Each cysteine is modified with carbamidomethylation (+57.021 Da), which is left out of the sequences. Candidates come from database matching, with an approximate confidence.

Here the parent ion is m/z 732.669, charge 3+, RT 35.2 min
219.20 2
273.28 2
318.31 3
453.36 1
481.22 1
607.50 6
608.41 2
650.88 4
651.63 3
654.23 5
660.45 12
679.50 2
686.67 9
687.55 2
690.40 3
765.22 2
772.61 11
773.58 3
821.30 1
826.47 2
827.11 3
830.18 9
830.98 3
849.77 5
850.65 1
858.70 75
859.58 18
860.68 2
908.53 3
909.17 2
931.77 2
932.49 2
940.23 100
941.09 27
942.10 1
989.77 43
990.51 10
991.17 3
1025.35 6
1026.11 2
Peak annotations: 219.20 [b2] | 318.31 [b3] | 607.50 [y11 2+] | 650.88 [y12 2+] | 660.45 [y19 3+] | 686.67 [y13 2+] | 772.61 [y15 2+] | 830.18 [y16 2+] | 858.70 [y17 2+] | 908.53 [b18 2+] | 940.23 [y18 2+] | 989.77 [y19 2+]
Proposed peptide: FAVYGDTAASGNNM[Oxidation]TGKNFSK - 99%
Modified residues: oxidation on M14
Calculated monoisotopic mass: 2194.9953 Da
Intensity explained: 71%
Cleavages seen: 9 of 20
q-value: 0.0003
Protein match: Tubulin polymerization promoting protein family member 2 (TPPP2, A0A8V0YA00)

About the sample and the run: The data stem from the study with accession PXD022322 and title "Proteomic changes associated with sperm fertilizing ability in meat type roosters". Taxon: Gallus gallus. Sample conditions: material: spermatozoa. Digestion was done with trypsin. MS/MS acquired on LTQ Orbitrap Velos. Fragment m/z values are accurate only to about 0.5.